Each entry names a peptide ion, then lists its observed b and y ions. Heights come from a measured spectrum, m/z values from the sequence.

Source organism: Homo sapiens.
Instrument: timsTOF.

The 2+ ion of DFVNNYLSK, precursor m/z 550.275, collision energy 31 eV
234.1448,7 = y(2)
263.1026,19 = b(2)
347.2289,21 = y(3)
362.1711,13 = b(3)
476.2140,3 = b(4)
510.2922,16 = y(4)
590.2569,8 = b(5)
624.3351,23 = y(5)
738.3781,100 = y(6)
753.3203,10 = b(6)
837.4465,81 = y(7)
984.5149,9 = y(8)

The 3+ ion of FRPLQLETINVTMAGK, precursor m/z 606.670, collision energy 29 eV
204.1343,29 = y(2)
275.1714,30 = y(3)
303.6676,35 = y(6)++
304.1768,24 = b(2)
321.6897,35 = b(5)++
378.2318,44 = b(6)++
406.2119,19 = y(4)
417.2311,37 = y(8)++
442.7531,23 = b(7)++
493.2769,100 = b(8)++
507.2596,73 = y(5)
514.3137,39 = b(4)
532.2762,45 = y(10)++
549.8190,30 = b(9)++
588.8183,38 = y(11)++
606.3279,67 = y(6)
606.8404,33 = b(10)++
642.3722,68 = b(5)
656.3746,32 = b(11)++
720.3709,98 = y(7)
755.4563,97 = b(6)
807.9373,13 = b(14)++
833.4550,45 = y(8)
836.4480,65 = b(15)++
884.4988,39 = b(7)
934.5026,63 = y(9)
985.5466,74 = b(8)
1063.5452,26 = y(10)
1098.6306,23 = b(9)
1176.6293,13 = y(11)
1212.6736,20 = b(10)

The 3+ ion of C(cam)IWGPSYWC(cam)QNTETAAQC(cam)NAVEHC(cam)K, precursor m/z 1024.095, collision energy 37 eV
274.1220,63 = b(2)
460.2013,19 = b(3)
517.2228,100 = b(4)
573.2449,20 = y(4)
864.3709,30 = b(7)
1103.9568,40 = y(18)++
1185.4884,89 = y(19)++
1277.5309,46 = y(21)++
1306.0416,67 = y(22)++
1399.0812,36 = y(23)++
1452.5824,21 = b(11)

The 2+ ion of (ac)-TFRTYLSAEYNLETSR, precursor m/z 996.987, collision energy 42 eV
363.1987,24 = y(3)
711.3461,55 = b(5)
824.4301,75 = b(6)
982.4993,26 = b(8)
1011.4742,16 = y(8)
1111.5419,55 = b(9)
1169.5433,100 = y(10)
1282.6273,30 = y(11)
1630.7748,39 = b(13)

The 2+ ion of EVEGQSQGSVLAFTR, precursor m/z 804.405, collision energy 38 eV
229.1183,90 = b(2)
358.1609,46 = b(3)
423.2350,39 = y(3)
494.2722,32 = y(4)
543.2409,61 = b(5)
607.3562,27 = y(5)
630.2729,22 = b(6)
706.4246,49 = y(6)
793.4567,55 = y(7)
850.4781,39 = y(8)
978.5367,61 = y(9)
1001.4534,47 = b(10)
1065.5687,32 = y(10)
1114.5375,100 = b(11)
1250.6488,34 = y(12)
1332.6431,19 = b(13)
1379.6914,31 = y(13)
1433.6907,72 = b(14)

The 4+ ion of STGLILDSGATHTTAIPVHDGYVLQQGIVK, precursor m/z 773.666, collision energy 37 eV
246.1084,24 = b(3)
246.1812,23 = y(2)
359.1925,97 = b(4)
393.2476,10 = y(7)++
416.2867,49 = y(4)
472.2766,30 = b(5)
544.3453,26 = y(5)
552.8242,14 = y(10)++
585.3607,20 = b(6)
672.4039,40 = y(6)
678.8671,100 = y(12)++
728.4014,25 = y(13)++
770.4043,44 = b(16)++
776.9277,55 = y(14)++
785.4880,56 = y(7)
818.9307,22 = b(17)++
833.4698,24 = y(15)++
868.4649,43 = b(18)++
884.5564,16 = y(8)
919.5121,26 = y(17)++
970.0360,21 = y(18)++
1038.5654,19 = y(19)++
1047.6198,12 = y(9)
1104.6411,28 = y(10)
1124.6079,26 = y(21)++
1219.6681,30 = y(11)
1254.1481,15 = y(24)++
1254.6324,22 = b(13)
1310.6901,8 = y(25)++
1356.7271,29 = y(12)

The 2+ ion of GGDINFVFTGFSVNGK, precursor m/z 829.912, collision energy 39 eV
318.1772,30 = y(3)
343.1612,100 = b(4)
417.2456,29 = y(4)
457.2041,32 = b(5)
504.2776,53 = y(5)
604.2725,70 = b(6)
651.3461,47 = y(6)
703.3409,49 = b(7)
708.3675,44 = y(7)
809.4152,26 = y(8)
850.4094,17 = b(8)
951.4570,32 = b(9)
956.4836,68 = y(9)
1008.4785,14 = b(10)
1055.5520,62 = y(10)
1155.5470,23 = b(11)
1202.6205,46 = y(11)
1316.6633,27 = y(12)
1455.6903,16 = b(14)

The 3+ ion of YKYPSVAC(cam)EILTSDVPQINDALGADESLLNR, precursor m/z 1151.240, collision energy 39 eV
402.2459,33 = y(3)
455.2289,58 = b(3)
515.3300,52 = y(4)
602.3621,59 = y(5)
639.3137,24 = b(5)
731.4046,25 = y(6)
738.3821,55 = b(6)
814.3873,68 = b(14)++
814.9155,63 = y(15)++
863.4420,50 = y(16)++
863.9214,96 = b(15)++
917.4687,28 = y(8)
970.4896,26 = y(18)++
974.4902,30 = y(9)
1033.0192,31 = b(18)++
1064.5294,72 = y(20)++
1098.4924,46 = b(9)
1158.6113,43 = y(11)
1183.0726,45 = b(21)++
1239.6147,70 = b(22)++
1268.1254,50 = b(23)++
1322.1501,51 = y(24)++
1387.6812,32 = y(13)
1407.2029,100 = y(26)++
1627.7672,54 = b(14)
1628.8239,40 = y(15)

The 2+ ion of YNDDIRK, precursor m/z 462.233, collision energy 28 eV
278.1135,20 = b(2)
303.2139,52 = y(2)
416.2980,40 = y(3)
531.3250,30 = y(4)
646.3519,35 = y(5)
760.3948,100 = y(6)
777.3526,60 = b(6)